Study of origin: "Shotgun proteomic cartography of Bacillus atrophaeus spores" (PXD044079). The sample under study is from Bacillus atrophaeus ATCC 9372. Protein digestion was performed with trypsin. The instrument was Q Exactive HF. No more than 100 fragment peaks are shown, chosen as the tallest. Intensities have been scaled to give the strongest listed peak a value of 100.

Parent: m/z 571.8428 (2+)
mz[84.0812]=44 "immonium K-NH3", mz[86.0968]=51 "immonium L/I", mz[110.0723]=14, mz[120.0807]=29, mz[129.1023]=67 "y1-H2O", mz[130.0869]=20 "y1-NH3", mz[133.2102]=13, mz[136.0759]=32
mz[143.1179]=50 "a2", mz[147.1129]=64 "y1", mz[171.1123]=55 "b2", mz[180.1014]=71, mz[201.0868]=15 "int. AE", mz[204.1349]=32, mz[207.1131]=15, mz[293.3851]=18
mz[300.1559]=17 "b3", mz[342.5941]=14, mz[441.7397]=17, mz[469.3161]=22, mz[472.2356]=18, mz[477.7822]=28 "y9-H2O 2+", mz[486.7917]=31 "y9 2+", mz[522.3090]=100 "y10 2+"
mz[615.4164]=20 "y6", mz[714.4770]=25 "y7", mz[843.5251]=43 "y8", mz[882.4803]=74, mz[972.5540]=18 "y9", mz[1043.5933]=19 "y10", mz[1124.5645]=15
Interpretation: VAEEVKALGVK
Estimated probability: 99%
Mods: none | Chemical formula: C51H91N13O16 | Theoretical neutral mass: 1141.6707 Da | Precursor error: +0.3 ppm | Intensity explained: 64% | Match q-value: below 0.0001 | Protein: 3-ketoacyl-(Acyl-carrier-protein) reductase (fabG, A0ABN3ZCV7) | Taxon: Bacillus atrophaeus | Order not fixed by the main ion series: K6-V10